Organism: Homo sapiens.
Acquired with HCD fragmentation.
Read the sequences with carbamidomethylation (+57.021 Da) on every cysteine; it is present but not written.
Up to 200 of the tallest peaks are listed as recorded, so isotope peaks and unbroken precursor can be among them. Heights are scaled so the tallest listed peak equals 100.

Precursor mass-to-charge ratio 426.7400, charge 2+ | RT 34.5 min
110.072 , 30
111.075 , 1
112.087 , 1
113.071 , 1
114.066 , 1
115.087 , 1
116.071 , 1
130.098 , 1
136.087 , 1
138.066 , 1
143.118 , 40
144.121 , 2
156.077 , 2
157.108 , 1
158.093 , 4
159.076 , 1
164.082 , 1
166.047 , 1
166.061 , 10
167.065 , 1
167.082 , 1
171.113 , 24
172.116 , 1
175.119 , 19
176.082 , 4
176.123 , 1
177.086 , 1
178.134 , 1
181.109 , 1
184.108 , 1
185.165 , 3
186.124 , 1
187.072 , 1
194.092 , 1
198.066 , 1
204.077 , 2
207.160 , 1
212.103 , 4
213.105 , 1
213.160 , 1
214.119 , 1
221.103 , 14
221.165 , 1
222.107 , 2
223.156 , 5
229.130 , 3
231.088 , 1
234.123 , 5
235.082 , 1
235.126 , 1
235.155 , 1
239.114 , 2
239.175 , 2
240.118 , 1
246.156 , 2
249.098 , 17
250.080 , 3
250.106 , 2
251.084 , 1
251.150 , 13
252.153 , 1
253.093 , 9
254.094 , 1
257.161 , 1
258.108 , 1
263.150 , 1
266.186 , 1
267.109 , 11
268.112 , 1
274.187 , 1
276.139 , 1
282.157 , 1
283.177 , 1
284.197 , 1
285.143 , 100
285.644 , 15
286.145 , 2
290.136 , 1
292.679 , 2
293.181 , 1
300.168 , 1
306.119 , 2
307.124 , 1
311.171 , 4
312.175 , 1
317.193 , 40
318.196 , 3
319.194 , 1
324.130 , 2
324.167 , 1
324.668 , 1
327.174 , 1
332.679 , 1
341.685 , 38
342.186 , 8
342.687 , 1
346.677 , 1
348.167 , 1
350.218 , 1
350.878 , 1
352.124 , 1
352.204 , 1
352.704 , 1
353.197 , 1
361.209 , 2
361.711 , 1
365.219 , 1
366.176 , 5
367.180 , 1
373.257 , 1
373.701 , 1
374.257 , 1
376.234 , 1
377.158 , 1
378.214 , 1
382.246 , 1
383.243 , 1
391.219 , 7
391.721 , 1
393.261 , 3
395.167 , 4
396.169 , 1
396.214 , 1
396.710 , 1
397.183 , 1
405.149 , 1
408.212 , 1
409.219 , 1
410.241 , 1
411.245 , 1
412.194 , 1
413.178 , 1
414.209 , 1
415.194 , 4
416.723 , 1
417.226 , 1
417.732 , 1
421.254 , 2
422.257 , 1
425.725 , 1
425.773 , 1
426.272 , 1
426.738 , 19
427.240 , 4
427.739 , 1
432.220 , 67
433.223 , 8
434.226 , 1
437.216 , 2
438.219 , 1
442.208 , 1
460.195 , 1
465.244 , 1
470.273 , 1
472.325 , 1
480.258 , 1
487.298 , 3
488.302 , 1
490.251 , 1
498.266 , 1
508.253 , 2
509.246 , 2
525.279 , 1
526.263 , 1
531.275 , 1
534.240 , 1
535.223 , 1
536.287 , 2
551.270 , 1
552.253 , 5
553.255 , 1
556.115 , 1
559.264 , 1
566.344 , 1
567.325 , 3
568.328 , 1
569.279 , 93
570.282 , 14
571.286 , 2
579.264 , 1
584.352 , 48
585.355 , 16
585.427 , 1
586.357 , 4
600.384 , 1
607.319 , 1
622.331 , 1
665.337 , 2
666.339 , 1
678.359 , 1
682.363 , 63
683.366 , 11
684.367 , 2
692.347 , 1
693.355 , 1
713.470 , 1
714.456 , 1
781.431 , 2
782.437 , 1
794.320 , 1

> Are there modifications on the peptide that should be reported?
Nope.

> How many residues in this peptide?
Its length is 8 residues.

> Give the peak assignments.
y1 +R = 175.12, y2 +A = 246.16, y3 +A = 317.19, y4 +D = 432.22, y5 +H = 569.28, y5²⁺ = 285.14, y6 +I = 682.36, y6²⁺ = 341.69, y7 +V = 781.43, y7²⁺ = 391.22, b2 +AV = 171.11, b3 +I = 284.20, b4 +H = 421.25, b5 +D = 536.29, b6 +A = 607.32, b7 +A = 678.36, y1-H2O = 157.11, y1-NH3 = 158.09, y2-NH3 = 229.13, y3-NH3 = 300.17, y4-H2O = 414.21, y4-NH3 = 415.19, y5-H2O = 551.27, y5-NH3 = 552.25, y5-H2O²⁺ = 276.14, y6-NH3 = 665.34, y6-H2O²⁺ = 332.68, b3-H2O = 266.19, a2 = 143.12, a4 = 393.26, precursor²⁺ = 426.74, internal DA-CO = 159.08, internal VI-CO = 185.17, internal DA = 187.07, internal VI = 213.16, internal IH-CO = 223.16, internal IH = 251.15, internal HD = 253.09, internal DAA = 258.11, internal HDA = 324.13, internal VIH = 350.22, internal IHD = 366.18, internal HDAA = 395.17, internal IHDA = 437.22, internal VIHD = 465.24, imm. H = 110.07, imm. R-NH3 = 112.09, imm. H isotope = 111.08, a2 isotope = 144.12, b2 isotope = 172.12, y1 isotope = 176.12, internal IH isotope = 252.15, internal HD isotope = 254.09, y5²⁺ isotope = 285.64, y5²⁺ 2nd isotope = 286.15, y3 isotope = 318.20, y6²⁺ isotope = 342.19, y6²⁺ 2nd isotope = 342.69, internal IHD isotope = 367.18, y7²⁺ isotope = 391.72, internal HDAA isotope = 396.17, b4 isotope = 422.26, precursor²⁺ isotope = 427.24, precursor²⁺ 2nd isotope = 427.74, y4 isotope = 433.22, y4 2nd isotope = 434.23, internal IHDA isotope = 438.22, y5-NH3 isotope = 553.26, y5 isotope = 570.28, y5 2nd isotope = 571.29, y6-NH3 isotope = 666.34, y6 isotope = 683.37, y6 2nd isotope = 684.37, y7 isotope = 782.44

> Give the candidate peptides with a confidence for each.
- AVIHDAAR: very high

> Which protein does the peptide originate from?
Cyclin-dependent kinase 4 inhibitor C (CDKN2C, P42773), residues 72 to 79.

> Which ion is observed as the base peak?
m/z 285.143 corresponds to y5²⁺, i.e. the last 5 residues (HDAAR), charge 2+.

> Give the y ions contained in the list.
y1, y2, y3, y4, y5, y6 and y7.

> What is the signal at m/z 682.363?
m/z 682.363: y6, the last 6 residues (IHDAAR), charge 1+.